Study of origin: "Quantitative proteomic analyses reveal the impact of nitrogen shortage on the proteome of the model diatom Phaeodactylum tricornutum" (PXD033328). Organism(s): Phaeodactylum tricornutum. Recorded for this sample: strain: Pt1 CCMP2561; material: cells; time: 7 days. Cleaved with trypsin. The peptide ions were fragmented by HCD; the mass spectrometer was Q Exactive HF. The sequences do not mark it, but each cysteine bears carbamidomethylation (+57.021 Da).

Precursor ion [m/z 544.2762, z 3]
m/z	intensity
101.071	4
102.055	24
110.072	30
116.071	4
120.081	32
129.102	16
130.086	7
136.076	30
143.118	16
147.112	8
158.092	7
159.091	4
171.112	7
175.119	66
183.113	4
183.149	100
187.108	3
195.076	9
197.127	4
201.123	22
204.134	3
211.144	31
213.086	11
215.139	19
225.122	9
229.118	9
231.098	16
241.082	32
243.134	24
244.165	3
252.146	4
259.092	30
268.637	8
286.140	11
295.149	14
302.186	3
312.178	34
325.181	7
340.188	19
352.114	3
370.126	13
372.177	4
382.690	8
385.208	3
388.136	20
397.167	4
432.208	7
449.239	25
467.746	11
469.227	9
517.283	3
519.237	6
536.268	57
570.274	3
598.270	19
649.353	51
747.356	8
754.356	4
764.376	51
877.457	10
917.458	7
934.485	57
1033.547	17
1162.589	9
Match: PLEEEVGLDISHHR, 0.99
Theoretical neutral mass: 1629.8111 Da
Intensity explained: 86%
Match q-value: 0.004
Species: Phaeodactylum tricornutum
Precursor neutral mass: 1629.807 Da
Order not fixed by the main ion series: P1-L2
Peak assignments: a2 at 183.15 | y1 at 175.12 | y8 at 934.49 | y4 at 536.27 | y6 at 764.38 | y5 at 649.35 | y2 at 312.18 | internal EE-H2O at 241.08 | b2 at 211.14 | Imm-H at 110.07 | internal EE at 259.09 | y3 at 449.24 | Imm-E at 102.06 | internal LE at 243.13 | internal IS at 201.12 | internal EEE at 388.14 | b3 at 340.19 | internal LE-CO at 215.14 | b5 at 598.27 | y9 at 1033.55 | internal GL-CO at 143.12 | internal EE-CO at 231.10 | y2-NH3 at 295.15 | internal EEE-H2O at 370.13 | internal EVG at 286.14 | y8^2 at 467.75 | y7 at 877.46 | y3^2 at 225.12 | internal EV at 229.12 | y10 at 1162.59 | b4 at 469.23 | y6-NH3 at 747.36 | y4^2 at 268.64 | y6^2 at 382.69 | internal GL at 171.11 | y8-NH3 at 917.46 | y5^2 at 325.18 | y1-NH3 at 158.09 | y3-NH3 at 432.21 | y4-NH3 at 519.24 | internal LEE at 372.18 | b7 at 754.36 | internal IS-H2O at 183.11 | internal VGLD at 385.21 | a5 at 570.27 | y9^2 at 517.28